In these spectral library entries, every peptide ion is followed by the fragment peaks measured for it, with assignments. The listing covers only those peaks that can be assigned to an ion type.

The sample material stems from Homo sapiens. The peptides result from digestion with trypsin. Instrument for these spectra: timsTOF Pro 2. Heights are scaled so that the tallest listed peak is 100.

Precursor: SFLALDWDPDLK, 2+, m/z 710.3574
[235.108,13.9] = b2
[348.196,21.9] = b3
[401.215,14.9] = b4-H2O
[417.139,10.1] = int DWD
[419.237,44.7] = b4
[472.272,54.9] = y4
[587.300,16.0] = y5
[647.338,8.2] = b6
[773.384,73.8] = y6
[805.424,12.1] = a7
[833.417,6.4] = b7
[888.404,75.0] = y7
[948.444,4.9] = b8
[1001.490,100.0] = y8
[1054.508,6.5] = y9-H2O
[1072.533,91.1] = y9
[1185.614,53.5] = y10
Match confidence: 99%